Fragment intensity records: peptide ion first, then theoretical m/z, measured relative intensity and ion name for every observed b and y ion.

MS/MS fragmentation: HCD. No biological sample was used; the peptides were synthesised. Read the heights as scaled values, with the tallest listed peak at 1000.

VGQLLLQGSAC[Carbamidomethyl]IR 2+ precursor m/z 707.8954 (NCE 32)
<904.467, 1000> [y8]
<791.383, 778> [y7]
<663.324, 691> [y6]
<1017.551, 575> [y9]
<285.156, 564> [b3]
<398.240, 221> [b4]
<1130.635, 194> [y10]
<175.119, 176> [y1]
<511.324, 147> [b5]
<606.303, 110> [y5]
<519.271, 69> [y4]
<624.408, 48> [b6]
<448.234, 46> [y3]
<157.097, 40> [b2]
<288.203, 24> [y2]
<509.279, 19> [y9²⁺]
<1315.715, 16> [y12]
<396.195, 14> [y7²⁺]
<752.466, 13> [b7]
<658.361, 12> [y12²⁺]
<1258.694, 10> [y11]
<452.737, 9> [y8²⁺]
<565.821, 7> [y10²⁺]
<332.166, 6> [y6²⁺]

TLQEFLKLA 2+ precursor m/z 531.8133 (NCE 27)
<848.488, 1000> [y7]
<215.139, 605> [b2]
<591.386, 594> [y5]
<720.429, 515> [y6]
<331.234, 399> [y3]
<424.747, 397> [y7²⁺]
<203.139, 385> [y2]
<732.393, 290> [b6]
<343.198, 186> [b3]
<444.318, 161> [y4]
<619.309, 152> [b5]
<860.488, 133> [b7]
<472.240, 105> [b4]
<481.289, 85> [y8²⁺]
<487.289, 76> [b8²⁺]
<973.572, 73> [b8]
<430.747, 51> [b7²⁺]
<296.197, 51> [y5²⁺]
<961.572, 31> [y8]

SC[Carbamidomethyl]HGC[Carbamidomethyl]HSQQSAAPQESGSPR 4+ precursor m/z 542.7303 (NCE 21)
<656.251, 1000> [b12²⁺]
<429.209, 306> [y8²⁺]
<503.257, 266> [y5]
<632.300, 232> [y6]
<416.225, 156> [y4]
<620.733, 142> [b11²⁺]
<768.807, 130> [b14²⁺]
<555.888, 109> [b15³⁺]
<512.874, 62> [b14³⁺]
<585.214, 47> [b10²⁺]
<833.328, 35> [b15²⁺]
<704.778, 29> [b13²⁺]
<272.172, 28> [y2]
<584.899, 28> [b16³⁺]
<252.132, 26> [y5²⁺]
<760.358, 26> [y7]
<359.204, 25> [y3]
<437.837, 20> [b12³⁺]
<316.654, 20> [y6²⁺]
<470.188, 20> [b13³⁺]
<857.411, 15> [y8]
<541.698, 14> [b9²⁺]
<390.479, 10> [b10³⁺]
<1311.495, 10> [b12]
<464.728, 8> [y9²⁺]
<640.950, 7> [y18³⁺]
<414.158, 7> [b11³⁺]
<477.669, 7> [b8²⁺]

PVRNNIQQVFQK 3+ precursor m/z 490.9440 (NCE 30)
<581.315, 1000> [b5]
<291.161, 417> [b5²⁺]
<694.399, 367> [b6]
<147.113, 343> [y1]
<422.240, 317> [y3]
<777.425, 273> [y6]
<521.308, 272> [y4]
<649.367, 263> [y5]
<475.762, 257> [b8²⁺]
<411.733, 249> [b7²⁺]
<347.703, 212> [b6²⁺]
<687.386, 195> [y11²⁺]
<822.458, 162> [b7]
<275.171, 100> [y2]
<197.128, 92> [b2]
<637.852, 85> [y10²⁺]
<234.140, 78> [b4²⁺]
<525.296, 75> [b9²⁺]
<950.517, 35> [b8]

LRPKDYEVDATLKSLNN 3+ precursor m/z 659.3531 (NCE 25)
<558.788, 1000> [b9²⁺]
<501.274, 944> [b8²⁺]
<922.499, 634> [b16²⁺]
<975.511, 610> [y9]
<133.061, 598> [y1]
<594.306, 534> [b10²⁺]
<789.446, 533> [y7]
<451.740, 481> [b7²⁺]
<688.399, 427> [y6]
<575.315, 412> [y5]
<644.830, 403> [b11²⁺]
<270.192, 399> [b2]
<860.484, 378> [y8]
<865.478, 312> [b15²⁺]
<247.104, 309> [y2]
<701.372, 259> [b12²⁺]
<902.473, 169> [b7]
<610.367, 153> [b5]
<808.936, 146> [b14²⁺]
<1074.579, 141> [y10]
<765.420, 124> [b13²⁺]
<447.220, 72> [y4]
<1001.541, 71> [b8]
<853.933, 61> [y15²⁺]
<387.219, 59> [b6²⁺]
<773.430, 55> [b6]
<537.793, 53> [y10²⁺]
<683.846, 46> [y12²⁺]
<395.227, 43> [y7²⁺]
<495.340, 42> [b4]
<1116.568, 36> [b9]
<305.687, 30> [b5²⁺]
<360.188, 28> [y3]
<1288.653, 20> [b11]
<1401.737, 17> [b12]

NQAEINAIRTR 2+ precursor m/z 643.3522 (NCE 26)
<243.109, 1000> [b2]
<422.262, 887> [y7²⁺]
<443.188, 686> [b4]
<175.119, 585> [y1]
<314.146, 534> [b3]
<1043.596, 448> [y9]
<730.432, 390> [y6]
<1111.585, 382> [b10]
<522.301, 376> [y9²⁺]
<972.559, 344> [y8]
<586.331, 311> [y10²⁺]
<1010.538, 295> [b9]
<276.167, 244> [y2]
<843.516, 215> [y7]
<556.273, 137> [b5]

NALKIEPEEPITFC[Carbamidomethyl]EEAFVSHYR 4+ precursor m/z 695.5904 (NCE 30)
<773.343, 1000> [y12²⁺]
<878.412, 896> [y14²⁺]
<562.273, 512> [y4]
<669.393, 496> [b6]
<585.943, 478> [y14³⁺]
<1024.531, 477> [b9]
<649.285, 466> [y10²⁺]
<722.819, 363> [y11²⁺]
<808.410, 329> [y6]
<661.342, 328> [y5]
<895.488, 312> [b8]
<1008.490, 286> [y8]
<186.087, 231> [b2]
<1297.563, 231> [y10]
<829.885, 230> [y13²⁺]
<299.171, 183> [b3]
<1137.532, 168> [y9]
<540.350, 128> [b5]
<475.241, 125> [y3]
<338.182, 123> [y2]
<175.119, 102> [y1]
<404.709, 61> [y6²⁺]
<1545.679, 54> [y12]
<383.727, 54> [b7²⁺]
<1055.981, 52> [y17²⁺]
<512.769, 50> [b9²⁺]
<942.933, 46> [y15²⁺]
<569.270, 41> [y9²⁺]
<1444.631, 39> [y11]

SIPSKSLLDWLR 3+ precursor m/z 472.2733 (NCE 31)
<902.509, 1000> [y7]
<607.848, 894> [y10²⁺]
<589.309, 574> [y4]
<474.282, 527> [y3]
<702.393, 392> [y5]
<815.477, 319> [y6]
<515.806, 303> [y8²⁺]
<1117.636, 291> [y9]
<201.123, 289> [b2]
<559.322, 285> [y9²⁺]
<1030.604, 196> [y8]
<175.119, 156> [y1]
<288.203, 105> [y2]
<513.303, 80> [b5]
<564.308, 29> [b10²⁺]
<1127.609, 19> [b10]
<351.700, 13> [y5²⁺]
<357.213, 12> [b7²⁺]
<257.155, 10> [b5²⁺]

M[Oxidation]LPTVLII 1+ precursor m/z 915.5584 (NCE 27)
<671.380, 1000> [b6]
<558.296, 485> [b5]
<784.464, 464> [b7]
<655.439, 438> [y6]
<261.127, 227> [b2]
<459.227, 96> [b4]
<358.180, 45> [b3]
<245.186, 33> [y2]

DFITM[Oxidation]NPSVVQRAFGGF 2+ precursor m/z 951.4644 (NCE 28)
<1164.616, 1000> [y11]
<881.463, 481> [y8]
<263.103, 462> [b2]
<1278.659, 351> [y12]
<782.394, 306> [y7]
<654.336, 233> [y6]
<477.234, 228> [b4]
<376.187, 207> [b3]
<738.313, 147> [b6]
<427.198, 124> [y4]
<1067.563, 121> [y10]
<1526.742, 119> [y14]
<980.531, 108> [y9]
<763.875, 106> [y14²⁺]
<624.270, 100> [b5]
<1425.694, 90> [y13]
<280.129, 81> [y3]
<582.812, 67> [y11²⁺]
<223.108, 66> [y2]
<166.086, 64> [y1]
<1475.731, 47> [b13]
<811.903, 45> [b14²⁺]
<498.235, 41> [y5]
<1021.466, 36> [b9]
<820.417, 35> [y15²⁺]
<713.351, 33> [y13²⁺]
<1120.534, 30> [b10]
<639.833, 29> [y12²⁺]
<702.851, 27> [b12²⁺]
<1404.694, 22> [b12]
<922.398, 16> [b8]
<835.365, 15> [b7]
<1248.593, 14> [b11]
<840.414, 12> [b15²⁺]
<1622.800, 11> [b14]
<868.925, 11> [b16²⁺]
<1639.826, 6> [y15]

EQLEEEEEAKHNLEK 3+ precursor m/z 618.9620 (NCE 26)
<799.389, 1000> [y13²⁺]
<742.847, 948> [y12²⁺]
<678.326, 735> [y11²⁺]
<613.804, 239> [y10²⁺]
<258.108, 136> [b2]
<549.283, 76> [y9²⁺]
<640.341, 69> [y5]
<854.887, 62> [b14²⁺]
<147.113, 40> [y1]
<420.240, 34> [y7²⁺]
<276.155, 29> [y2]
<484.762, 29> [y8²⁺]
<839.473, 28> [y7]
<768.436, 27> [y6]
<863.418, 15> [y14²⁺]
<968.516, 14> [y8]
<371.193, 11> [b3]
<389.239, 11> [y3]
<503.282, 10> [y4]
<1097.559, 9> [y9]

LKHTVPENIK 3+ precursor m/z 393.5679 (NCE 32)
<600.335, 1000> [y5]
<300.671, 507> [y5²⁺]
<374.240, 269> [y3]
<503.282, 219> [y4]
<480.293, 194> [b4]
<147.113, 181> [y1]
<260.197, 96> [y2]
<379.245, 92> [b3]
<240.650, 82> [b4²⁺]
<460.253, 73> [b8²⁺]
<242.186, 72> [b2]
<469.259, 51> [y8²⁺]
<290.184, 50> [b5²⁺]
<579.361, 39> [b5]
<699.404, 32> [y6]
<800.451, 29> [y7]
<190.126, 18> [b3²⁺]
<919.500, 7> [b8]
<533.306, 7> [y9²⁺]
<937.510, 6> [y8]
<338.711, 4> [b6²⁺]

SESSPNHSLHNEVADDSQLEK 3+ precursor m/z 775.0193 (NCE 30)
<905.421, 1000> [y8]
<660.284, 898> [b12²⁺]
<147.113, 600> [y1]
<966.956, 599> [y17²⁺]
<595.763, 385> [b11²⁺]
<1004.490, 367> [y9]
<276.155, 350> [y2]
<709.818, 336> [b13²⁺]
<939.417, 317> [b9]
<1010.472, 308> [y18²⁺]
<538.741, 304> [b10²⁺]
<217.082, 293> [b2]
<749.363, 281> [y13²⁺]
<604.330, 280> [y5]
<719.357, 275> [y6]
<861.408, 259> [y15²⁺]
<834.384, 255> [y7]
<1133.532, 226> [y10]
<389.239, 203> [y3]
<304.114, 195> [b3]
<692.821, 190> [y12²⁺]
<1247.575, 179> [y11]
<860.364, 159> [b16²⁺]
<391.146, 144> [b4]
<1076.476, 139> [b10]
<792.879, 126> [y14²⁺]
<903.880, 119> [b17²⁺]

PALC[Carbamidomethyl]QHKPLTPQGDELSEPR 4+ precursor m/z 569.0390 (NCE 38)
<272.172, 1000> [y2]
<488.246, 781> [y4]
<601.330, 317> [y5]
<169.097, 262> [b2]
<902.421, 183> [y8]
<573.808, 159> [b10²⁺]
<730.373, 149> [y6]
<175.119, 134> [y1]
<401.214, 100> [y3]
<707.329, 94> [b6]
<282.181, 84> [b3]
<835.424, 72> [b7]
<418.216, 56> [b7²⁺]
<845.400, 53> [y7]
<523.284, 45> [b9²⁺]
<415.225, 43> [b11³⁺]
<570.270, 42> [b5]
<442.212, 40> [b4]
<772.388, 39> [b14²⁺]
<1146.609, 30> [b10]
<466.742, 29> [b8²⁺]
<515.261, 27> [b14³⁺]
<354.168, 27> [b6²⁺]
<564.270, 25> [y10²⁺]
<1030.480, 21> [y9]
<301.169, 15> [y5²⁺]
<836.909, 15> [b15²⁺]
<686.364, 15> [b12²⁺]
<622.334, 15> [b11²⁺]
<1045.561, 15> [b9]
<457.912, 13> [b12³⁺]
<244.627, 11> [y4²⁺]
<1127.533, 10> [y10]
<932.477, 10> [b8]
<382.874, 8> [b10³⁺]
<714.874, 8> [b13²⁺]
<136.589, 6> [y2²⁺]
<893.451, 5> [b16²⁺]
<611.315, 5> [y16³⁺]
<476.919, 4> [b13³⁺]
<558.275, 4> [b15³⁺]
<349.192, 3> [b9³⁺]
<311.497, 3> [b8³⁺]